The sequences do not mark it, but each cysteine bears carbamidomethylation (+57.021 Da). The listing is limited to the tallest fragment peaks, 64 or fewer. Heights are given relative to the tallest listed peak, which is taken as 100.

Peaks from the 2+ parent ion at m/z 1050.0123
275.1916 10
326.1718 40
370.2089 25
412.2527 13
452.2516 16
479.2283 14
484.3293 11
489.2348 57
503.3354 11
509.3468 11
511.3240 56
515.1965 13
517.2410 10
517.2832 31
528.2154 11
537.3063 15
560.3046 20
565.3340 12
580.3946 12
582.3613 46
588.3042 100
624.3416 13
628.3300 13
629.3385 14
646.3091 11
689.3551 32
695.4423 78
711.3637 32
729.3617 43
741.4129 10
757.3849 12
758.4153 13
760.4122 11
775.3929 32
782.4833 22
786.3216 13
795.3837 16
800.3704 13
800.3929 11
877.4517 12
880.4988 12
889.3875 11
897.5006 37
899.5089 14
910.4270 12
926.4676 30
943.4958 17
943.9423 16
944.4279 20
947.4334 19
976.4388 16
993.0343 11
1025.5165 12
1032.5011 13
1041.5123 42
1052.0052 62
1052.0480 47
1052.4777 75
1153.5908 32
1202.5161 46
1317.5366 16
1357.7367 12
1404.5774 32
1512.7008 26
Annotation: [(517.2832, "y5"), (729.3617, "y7 +PD"), (889.3875, "y8 +C"), (976.4388, "y9 +S"), (1202.5161, "y11 +PE"), (1317.5366, "y12 +D"), (1404.5774, "y13 +S"), (943.9423, "y18++"), (511.3240, "b5"), (582.3613, "b6 +A"), (695.4423, "b7 +L"), (782.4833, "b8 +S"), (897.5006, "b9 +D"), (565.3340, "b6-NH3"), (1041.5123, "parent-NH3++"), (370.2089, "internal-QGLA"), (412.2527, "internal-IQGL")]
What it could be:
1. VIQGLALSDPESCPDPAAMK	0.99
PTMs: only the fixed ones; Formula: C89H147N23O31S2; Intensity explained: 35%; Bonds covered: 10 of 19; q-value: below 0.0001; Precursor neutral mass: 2098.010 Da

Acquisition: Material from Adineta vaga was analysed. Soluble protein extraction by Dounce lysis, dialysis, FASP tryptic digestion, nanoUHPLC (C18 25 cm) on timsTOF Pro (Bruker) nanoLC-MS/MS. Sample details: material: whole animal soluble protein extract. Peptides were produced with trypsin as the protease. What were the spectra measured on? timsTOF Pro.